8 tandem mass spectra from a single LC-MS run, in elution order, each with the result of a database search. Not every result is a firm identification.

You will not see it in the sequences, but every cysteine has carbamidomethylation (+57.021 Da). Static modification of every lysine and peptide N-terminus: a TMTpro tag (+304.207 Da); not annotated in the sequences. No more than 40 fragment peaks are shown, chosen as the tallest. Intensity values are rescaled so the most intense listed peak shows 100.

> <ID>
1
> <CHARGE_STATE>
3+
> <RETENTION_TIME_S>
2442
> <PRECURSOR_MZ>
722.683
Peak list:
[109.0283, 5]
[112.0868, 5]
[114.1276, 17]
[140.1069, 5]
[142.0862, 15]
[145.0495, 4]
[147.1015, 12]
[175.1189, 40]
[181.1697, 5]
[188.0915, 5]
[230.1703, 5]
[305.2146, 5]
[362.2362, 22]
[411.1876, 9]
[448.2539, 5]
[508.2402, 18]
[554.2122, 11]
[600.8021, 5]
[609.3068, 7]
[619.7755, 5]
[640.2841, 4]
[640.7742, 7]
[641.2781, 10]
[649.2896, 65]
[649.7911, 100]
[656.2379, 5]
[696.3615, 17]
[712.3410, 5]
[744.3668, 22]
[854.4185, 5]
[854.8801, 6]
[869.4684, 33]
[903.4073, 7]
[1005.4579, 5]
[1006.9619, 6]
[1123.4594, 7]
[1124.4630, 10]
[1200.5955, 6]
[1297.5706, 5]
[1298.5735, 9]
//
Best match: GPPPTDPY(ph)GRPPPYDR, 0.90
Interpreted peaks:
112.09,R-NH3 immonium
175.12,y1+
305.21,whole tag
362.24,b1+
411.19,internal PPTD
508.24,internal PPPTD
554.21,internal PY(ph)GR
640.28,y10-H2O++
640.77,y10-NH3++
641.28,y10-NH3++ iso1
649.29,y10++
649.79,y10++ iso1
744.37,y6+
869.47,b6+
1297.57,y10+

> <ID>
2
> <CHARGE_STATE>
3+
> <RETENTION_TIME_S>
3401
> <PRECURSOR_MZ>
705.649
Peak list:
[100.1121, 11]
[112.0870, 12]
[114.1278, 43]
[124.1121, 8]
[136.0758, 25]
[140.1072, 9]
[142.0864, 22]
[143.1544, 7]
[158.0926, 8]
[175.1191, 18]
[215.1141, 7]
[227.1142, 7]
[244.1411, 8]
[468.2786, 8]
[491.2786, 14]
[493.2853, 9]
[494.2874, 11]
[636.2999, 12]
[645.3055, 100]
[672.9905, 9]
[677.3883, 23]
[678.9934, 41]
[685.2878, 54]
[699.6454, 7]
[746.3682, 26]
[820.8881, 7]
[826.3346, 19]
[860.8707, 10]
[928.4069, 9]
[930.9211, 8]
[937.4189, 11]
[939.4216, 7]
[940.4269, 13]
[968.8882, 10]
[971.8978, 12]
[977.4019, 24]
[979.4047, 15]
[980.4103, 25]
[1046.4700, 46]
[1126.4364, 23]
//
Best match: YYDSRPGGY(ph)GYGYGR, 0.35; else YYDSRPGGYGY(ph)GYGR, 0.20; else YY(ph)DSRPGGYGYGYGR, 0.20; else YYDSRPGGYGYGY(ph)GR, 0.05
Interpreted peaks, assuming the first:
112.09,R-NH3 immonium
136.08,Y immonium
158.09,y1-NH3+
175.12,y1+
215.11,y2-NH3+
468.28,b1+
672.99,precursor-H3PO4+++
685.29,y12++
699.65,precursor-H2O+++
746.37,b3+
860.87,b12++
1126.44,y10+

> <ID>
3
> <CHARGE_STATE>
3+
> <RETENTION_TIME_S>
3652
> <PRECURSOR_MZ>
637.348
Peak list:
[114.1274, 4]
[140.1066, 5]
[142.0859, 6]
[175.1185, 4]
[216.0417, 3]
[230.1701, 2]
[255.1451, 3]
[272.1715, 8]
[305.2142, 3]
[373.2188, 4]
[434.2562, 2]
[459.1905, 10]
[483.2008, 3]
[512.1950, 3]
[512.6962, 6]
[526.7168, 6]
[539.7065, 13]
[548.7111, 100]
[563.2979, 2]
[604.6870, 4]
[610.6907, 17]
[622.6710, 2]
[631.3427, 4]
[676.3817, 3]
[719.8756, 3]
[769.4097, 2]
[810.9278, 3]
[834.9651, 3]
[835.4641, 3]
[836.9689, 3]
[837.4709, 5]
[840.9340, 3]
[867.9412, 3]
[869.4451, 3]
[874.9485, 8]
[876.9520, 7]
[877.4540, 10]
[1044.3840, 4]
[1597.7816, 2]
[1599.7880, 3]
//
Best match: EELY(ph)SKVTPR, 0.98
Interpreted peaks:
175.12,y1+
216.04,Y(ph) immonium
255.15,y2-NH3+
272.17,y2+
305.21,whole tag
373.22,y3+
434.26,b1+
563.30,b2+
604.69,precursor-H3PO4+++
631.34,precursor-H2O+++
676.38,b3+
719.88,b6++
769.41,b7++
810.93,b8-H2O++

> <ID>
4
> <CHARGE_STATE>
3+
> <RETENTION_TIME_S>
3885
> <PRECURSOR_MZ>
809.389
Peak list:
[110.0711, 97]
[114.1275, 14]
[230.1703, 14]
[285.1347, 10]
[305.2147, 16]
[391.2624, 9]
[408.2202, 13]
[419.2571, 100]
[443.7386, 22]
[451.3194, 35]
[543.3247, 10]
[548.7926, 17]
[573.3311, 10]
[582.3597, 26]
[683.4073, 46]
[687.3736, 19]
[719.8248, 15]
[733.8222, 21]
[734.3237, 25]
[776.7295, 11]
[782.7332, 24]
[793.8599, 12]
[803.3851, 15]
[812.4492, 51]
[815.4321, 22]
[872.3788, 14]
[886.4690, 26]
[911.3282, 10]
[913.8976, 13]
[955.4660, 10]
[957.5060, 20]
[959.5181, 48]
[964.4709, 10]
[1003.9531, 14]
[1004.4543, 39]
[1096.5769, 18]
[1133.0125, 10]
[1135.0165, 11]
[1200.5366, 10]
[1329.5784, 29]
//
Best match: NPGNQAAY(ph)EHFETMK as its M+1 isotope, 0.90
Interpreted peaks:
110.07,H immonium
285.13,internal HF
305.21,whole tag
391.26,a1+
419.26,b1+
451.32,y1+
548.79,y6++
573.33,b3+
582.36,y2+
683.41,y3+
687.37,b4+
733.82,b10++
734.32,b10++ iso1
803.39,precursor-NH3+++
812.45,y4+
815.43,b5+
886.47,b6+
957.51,b7+
959.52,y5+
1003.95,y14++
1004.45,y14++ iso1
1096.58,y6+
1200.54,b8+
1329.58,b9+

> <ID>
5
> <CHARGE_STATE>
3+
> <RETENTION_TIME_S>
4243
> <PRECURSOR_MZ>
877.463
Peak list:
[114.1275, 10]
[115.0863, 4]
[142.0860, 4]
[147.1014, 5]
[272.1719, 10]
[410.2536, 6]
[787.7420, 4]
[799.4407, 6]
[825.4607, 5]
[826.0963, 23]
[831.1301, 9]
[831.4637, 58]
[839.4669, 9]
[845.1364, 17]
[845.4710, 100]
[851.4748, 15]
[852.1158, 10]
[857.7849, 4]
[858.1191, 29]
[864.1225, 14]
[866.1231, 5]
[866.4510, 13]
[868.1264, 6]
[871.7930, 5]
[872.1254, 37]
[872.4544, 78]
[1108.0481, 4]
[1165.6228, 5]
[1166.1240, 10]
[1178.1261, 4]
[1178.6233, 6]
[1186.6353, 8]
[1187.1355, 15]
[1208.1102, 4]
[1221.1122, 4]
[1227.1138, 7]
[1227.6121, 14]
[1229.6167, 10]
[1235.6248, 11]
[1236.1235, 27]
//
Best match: LSSARPGGLGSSSLY(ph)GLGASRPR, 0.35; else LSSARPGGLGSSSLYGLGAS(ph)RPR, 0.10
Interpreted peaks, assuming the first:
272.17,y2+
410.25,b5++
871.79,precursor-NH3+++

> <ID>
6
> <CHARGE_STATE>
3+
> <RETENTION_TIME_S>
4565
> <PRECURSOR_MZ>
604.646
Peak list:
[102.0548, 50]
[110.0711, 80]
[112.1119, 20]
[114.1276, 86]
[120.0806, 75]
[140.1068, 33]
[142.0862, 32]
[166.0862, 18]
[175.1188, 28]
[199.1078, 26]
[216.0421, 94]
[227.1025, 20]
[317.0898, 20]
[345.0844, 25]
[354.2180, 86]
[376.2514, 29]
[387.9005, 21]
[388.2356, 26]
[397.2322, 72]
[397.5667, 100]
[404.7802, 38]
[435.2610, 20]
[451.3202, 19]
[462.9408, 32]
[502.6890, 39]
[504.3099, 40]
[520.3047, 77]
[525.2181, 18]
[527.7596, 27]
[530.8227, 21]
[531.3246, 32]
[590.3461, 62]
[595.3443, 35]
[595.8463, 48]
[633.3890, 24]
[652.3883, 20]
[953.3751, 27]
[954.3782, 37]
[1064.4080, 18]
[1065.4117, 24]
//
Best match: AKHDELTY(ph)F, 0.90; else AKHDELT(ph)YF, 0.10
Interpreted peaks, assuming the first:
102.05,E immonium
110.07,H immonium
120.08,F immonium
166.09,y1+
216.04,Y(ph) immonium
376.25,b1+
404.78,b2++
502.69,y7++
530.82,b4++
595.34,b5++
595.85,b5++ iso1

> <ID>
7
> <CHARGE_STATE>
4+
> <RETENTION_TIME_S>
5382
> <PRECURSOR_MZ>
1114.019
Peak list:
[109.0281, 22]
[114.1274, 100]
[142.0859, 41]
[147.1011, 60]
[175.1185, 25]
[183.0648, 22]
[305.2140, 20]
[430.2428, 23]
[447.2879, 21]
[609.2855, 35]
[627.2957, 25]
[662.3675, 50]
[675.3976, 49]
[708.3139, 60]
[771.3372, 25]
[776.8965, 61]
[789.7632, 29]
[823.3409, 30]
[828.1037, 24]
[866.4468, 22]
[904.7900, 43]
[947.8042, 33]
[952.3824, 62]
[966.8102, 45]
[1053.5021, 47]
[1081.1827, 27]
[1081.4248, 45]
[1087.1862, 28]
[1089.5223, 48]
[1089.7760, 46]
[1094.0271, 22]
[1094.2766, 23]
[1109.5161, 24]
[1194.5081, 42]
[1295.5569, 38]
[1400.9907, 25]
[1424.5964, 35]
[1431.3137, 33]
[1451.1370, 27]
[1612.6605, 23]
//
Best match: AAIDKSY(ph)DKPAVDDDDEGMETLEEDTEESSR, 0.70; else AAIDKS(ph)YDKPAVDDDDEGMETLEEDTEESSR, 0.30
Interpreted peaks, assuming the first:
175.12,y1+
305.21,whole tag
447.29,b2+
662.37,b9+++
675.40,b4+
708.31,y6+
776.90,b8++
789.76,b13+++
823.34,y7+
828.10,b14+++
866.45,b15+++
904.79,b16+++
947.80,b17+++
952.38,y8+
966.81,b18+++
1053.50,b20+++
1081.42,y9+
1087.19,b21+++
1089.52,precursor-H3PO4++++
1089.78,precursor-H3PO4++++ iso1
1109.52,precursor-H2O++++
1194.51,y10+
1295.56,y11+
1424.60,y12+
1451.14,y23++
1612.66,y14+

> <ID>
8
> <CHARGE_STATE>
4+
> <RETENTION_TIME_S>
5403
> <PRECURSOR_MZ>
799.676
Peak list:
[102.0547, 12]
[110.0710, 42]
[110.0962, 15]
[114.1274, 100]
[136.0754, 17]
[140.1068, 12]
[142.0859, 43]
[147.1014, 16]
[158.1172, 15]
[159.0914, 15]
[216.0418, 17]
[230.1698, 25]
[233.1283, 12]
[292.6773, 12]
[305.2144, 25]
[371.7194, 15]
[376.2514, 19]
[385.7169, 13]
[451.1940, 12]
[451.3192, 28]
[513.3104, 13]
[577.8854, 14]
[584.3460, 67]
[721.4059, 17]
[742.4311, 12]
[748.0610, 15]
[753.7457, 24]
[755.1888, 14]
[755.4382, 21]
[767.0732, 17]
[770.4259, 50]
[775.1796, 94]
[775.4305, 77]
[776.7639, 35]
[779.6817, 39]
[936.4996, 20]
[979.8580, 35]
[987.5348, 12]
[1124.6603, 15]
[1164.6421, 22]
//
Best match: AHAWPS(ph)PYKDY(ph)EVKK, 0.45; else AHAWPS(ph)PY(ph)KDYEVKK, 0.30; else AHAWPSPY(ph)KDY(ph)EVKK, 0.15
Interpreted peaks, assuming the first:
102.05,E immonium
110.07,H immonium
136.08,Y immonium
159.09,W immonium
216.04,Y(ph) immonium
292.68,b3++
305.21,whole tag
376.25,b1+
385.72,b4++
451.32,y1+
513.31,b2+
584.35,b3+
721.41,y9+++
742.43,a4+
770.43,b4+
775.18,precursor-H3PO4++++
775.43,precursor-H3PO4++++ iso1
936.50,b6-H3PO4+
1164.64,y11-H3PO4++

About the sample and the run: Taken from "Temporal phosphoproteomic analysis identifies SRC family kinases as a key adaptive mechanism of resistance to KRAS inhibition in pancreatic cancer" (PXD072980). Source species: Homo sapiens. Sample conditions: strain: Panc 04.03; material: pancreatic cancer cells. Proteins were cut into peptides with trypsin. The fragmentation method was HCD, and the measurements were made on Orbitrap Exploris 480.